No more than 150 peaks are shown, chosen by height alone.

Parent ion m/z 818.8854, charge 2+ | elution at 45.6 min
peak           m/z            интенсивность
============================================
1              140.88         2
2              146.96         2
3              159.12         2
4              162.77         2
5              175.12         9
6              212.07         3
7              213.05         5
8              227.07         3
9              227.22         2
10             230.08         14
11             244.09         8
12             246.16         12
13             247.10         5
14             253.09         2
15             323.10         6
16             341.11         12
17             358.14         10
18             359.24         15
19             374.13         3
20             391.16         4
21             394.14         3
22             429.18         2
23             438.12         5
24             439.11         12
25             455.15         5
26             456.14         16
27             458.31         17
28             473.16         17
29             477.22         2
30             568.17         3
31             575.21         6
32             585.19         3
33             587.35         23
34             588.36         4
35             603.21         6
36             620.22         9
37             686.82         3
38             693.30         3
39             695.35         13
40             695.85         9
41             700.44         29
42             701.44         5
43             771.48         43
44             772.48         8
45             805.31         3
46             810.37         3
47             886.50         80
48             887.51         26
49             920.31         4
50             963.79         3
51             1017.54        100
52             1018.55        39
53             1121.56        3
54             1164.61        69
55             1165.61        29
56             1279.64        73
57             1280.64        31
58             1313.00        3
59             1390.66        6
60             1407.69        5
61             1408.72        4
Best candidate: DNQDFMDALEVIAR
Confidence: 0.99
Other candidates: none
Chemical formula: C69H109N19O25S
Calculated mass: 1635.7563 Da
Mass error: -0.0 ppm
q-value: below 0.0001
Source protein: Transcription termination/antitermination protein NusA (nusA, A0A0D8FWS4)
Organism: Ferrimicrobium acidiphilum
Residues the ladder does not order: D1-N2
Fragment matches:
* 175.12 = y1
* 212.07 = b2-H2O
* 213.05 = b2-NH3
* 230.08 = b2
* 244.09 = int. QD
* 246.16 = y2
* 341.11 = b3-NH3
* 358.14 = b3
* 359.24 = y3
* 391.16 = int. QDF
* 394.14 = int. DFM
* 455.15 = b4-H2O
* 456.14 = b4-NH3
* 458.31 = y4
* 473.16 = b4
* 587.35 = y5
* 588.36 = y5 isotope
* 603.21 = b5-NH3
* 695.35 = y12-H2O++
* 695.85 = y12-H2O++ isotope
* 700.44 = y6
* 701.44 = y6 isotope
* 771.48 = y7
* 772.48 = y7 isotope
* 810.37 = precursor-NH3++
* 886.50 = y8
* 887.51 = y8 isotope
* 920.31 = b8-NH3
* 1017.54 = y9
* 1018.55 = y9 isotope
* 1164.61 = y10
* 1165.61 = y10 isotope
* 1279.64 = y11
* 1280.64 = y11 isotope
* 1390.66 = y12-NH3
* 1407.69 = y12

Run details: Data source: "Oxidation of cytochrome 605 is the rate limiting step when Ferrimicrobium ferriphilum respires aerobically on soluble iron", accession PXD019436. Biological source: Ferrimicrobium acidiphilum DSM 19497. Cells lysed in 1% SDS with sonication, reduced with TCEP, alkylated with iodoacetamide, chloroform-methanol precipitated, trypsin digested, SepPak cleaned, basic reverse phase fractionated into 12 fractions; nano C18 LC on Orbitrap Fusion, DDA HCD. Experimental condition: strain: DSM 19497; material: cells. The digest was prepared with trypsin. Acquisition details: instrument Orbitrap Fusion, fragmentation HCD.